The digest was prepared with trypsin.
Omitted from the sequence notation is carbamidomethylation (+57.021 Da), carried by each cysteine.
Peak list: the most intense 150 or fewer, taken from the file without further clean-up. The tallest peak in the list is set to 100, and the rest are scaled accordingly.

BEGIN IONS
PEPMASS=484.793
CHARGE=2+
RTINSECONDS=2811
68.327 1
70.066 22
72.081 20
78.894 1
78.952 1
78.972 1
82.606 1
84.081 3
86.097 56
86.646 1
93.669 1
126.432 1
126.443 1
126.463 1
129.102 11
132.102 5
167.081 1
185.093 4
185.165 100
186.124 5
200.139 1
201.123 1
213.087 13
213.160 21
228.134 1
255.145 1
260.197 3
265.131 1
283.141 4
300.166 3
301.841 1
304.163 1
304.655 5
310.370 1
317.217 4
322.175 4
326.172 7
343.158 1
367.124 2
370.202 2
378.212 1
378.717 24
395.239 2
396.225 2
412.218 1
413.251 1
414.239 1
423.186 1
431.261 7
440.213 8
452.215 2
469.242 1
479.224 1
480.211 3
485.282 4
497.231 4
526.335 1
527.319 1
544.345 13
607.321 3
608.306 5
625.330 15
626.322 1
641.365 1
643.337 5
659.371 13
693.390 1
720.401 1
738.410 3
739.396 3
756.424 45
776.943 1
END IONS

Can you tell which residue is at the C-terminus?
Leucine or isoleucine, i.e. L/I.

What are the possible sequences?
VIPDLNGKL
Estimated probability: 0.99
Runners-up: n/a

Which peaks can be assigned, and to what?
imm. P (70.07) | imm. V (72.08) | imm. K-NH3 (84.08) | imm. L/I (86.10) | y1 (132.10) | internal-PD-CO (185.09) | a2 (185.17) | internal-GK (186.12) | internal-LN-CO (200.14) | internal-PD (213.09) | b2 (213.16) | internal-LN (228.13) | y2 (260.20) | internal-NGK (300.17) | y3 (317.22) | internal-IPD (326.17) | y7-NH3^2 (370.20) | y7^2 (378.72) | y4-H2O (413.25) | y4-NH3 (414.24) | y4 (431.26) | internal-PDLN (440.21) | internal-PDLNG (497.23) | y5-NH3 (527.32) | y5 (544.35) | internal-PDLNGK (625.33) | y6-H2O (641.37) | y6 (659.37) | y7-H2O (738.41) | y7-NH3 (739.40) | y7 (756.42)

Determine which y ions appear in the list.
y1, y2, y3, y4, y5, y6 and y7.

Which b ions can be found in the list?
b2.

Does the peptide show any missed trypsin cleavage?
Missed after K8; count 1.

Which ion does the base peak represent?
Assignment for m/z 185.165: a2, i.e. the first 2 residues (VI), charge 1+, minus CO.